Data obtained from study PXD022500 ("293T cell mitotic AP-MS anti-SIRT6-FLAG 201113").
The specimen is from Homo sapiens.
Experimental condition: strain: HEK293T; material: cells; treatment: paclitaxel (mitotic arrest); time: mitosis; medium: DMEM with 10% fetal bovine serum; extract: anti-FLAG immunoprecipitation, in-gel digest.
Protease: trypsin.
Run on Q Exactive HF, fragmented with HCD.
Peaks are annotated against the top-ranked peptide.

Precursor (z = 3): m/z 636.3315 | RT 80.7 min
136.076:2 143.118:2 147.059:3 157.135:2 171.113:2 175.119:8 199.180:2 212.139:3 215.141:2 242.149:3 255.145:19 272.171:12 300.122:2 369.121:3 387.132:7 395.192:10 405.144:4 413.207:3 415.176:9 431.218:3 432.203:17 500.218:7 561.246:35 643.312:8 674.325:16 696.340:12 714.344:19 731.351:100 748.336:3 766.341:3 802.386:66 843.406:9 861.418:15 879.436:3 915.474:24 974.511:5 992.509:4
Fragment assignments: 175.119: y1, 272.171: y2, 432.203: y3, 561.246: y4, 674.325: y5, 731.351: y6, 802.386: y7, 915.474: y8, 405.144: b3, 879.436: b7, 992.509: b8, 255.145: y2-NH3, 415.176: y3-NH3, 387.132: b3-H2O, 500.218: b4-H2O, 714.344: b6-H2O, 861.418: b7-H2O, 974.511: b8-H2O, 143.118: int(GI-CO), 171.113: int(GI), 215.141: int(IT), 242.149: int(LAG)
Match: E(me)TC(cam)LITFLLAGIEC(cam)PR, 0.90
Modified residues: methylation on E1, carbamidomethylation on C3 and carbamidomethylation on C14
Calculated monoisotopic mass: 1905.9692 Da
Precursor mass error: +1.8 ppm
Explained intensity: 85%
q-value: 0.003
Source protein: Staphylococcal nuclease domain-containing protein 1 (SND1, Q7KZF4)
Taxon: Homo sapiens
Observed mass: 1905.973 Da
Stretches of unproven order: E1-C3, L4-F7